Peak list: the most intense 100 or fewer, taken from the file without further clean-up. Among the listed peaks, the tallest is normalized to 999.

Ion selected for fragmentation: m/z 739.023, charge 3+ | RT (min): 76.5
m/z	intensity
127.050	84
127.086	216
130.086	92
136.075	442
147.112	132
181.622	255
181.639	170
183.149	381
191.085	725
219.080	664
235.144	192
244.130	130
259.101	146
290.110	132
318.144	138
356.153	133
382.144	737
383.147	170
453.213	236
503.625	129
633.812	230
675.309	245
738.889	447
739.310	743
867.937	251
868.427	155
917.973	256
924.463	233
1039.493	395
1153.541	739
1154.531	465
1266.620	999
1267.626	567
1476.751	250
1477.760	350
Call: M[Oxidation]AYVSGNPILNDEEYDKLK
Confidence: 0.99
PTMs: oxidation on M1
Monoisotopic mass: 2214.0515 Da
Cleavages seen: 9 of 18
Precursor neutral mass: 2214.047 Da
Annotation: y1-NH3 (130.086); imm. Y (136.075); y1 (147.112); a2 (191.085); b2 (219.080); int(DK) (244.130); b3-CH4SO (318.144); int(SGNP) (356.153); b3 (382.144); b3 M+1 (383.147); y10^2 (633.812); b7-CH4SO (675.309); y15^2 (867.937); y7 (924.463); y8 (1039.493); y9 (1153.541); y10 (1266.620); y10 M+1 (1267.626); y12 (1476.751); y12 M+1 (1477.760)

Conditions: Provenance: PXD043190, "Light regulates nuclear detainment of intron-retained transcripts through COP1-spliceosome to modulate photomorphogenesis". Sample origin: Arabidopsis thaliana. Experimental condition: genotype: DCS2 overexpression (YFP tag); treatment: immunoprecipitation bait DCS2 (YFP tag). enzyme=trypsin. The mass spectrometer used was Orbitrap Fusion, with HCD as the fragmentation method.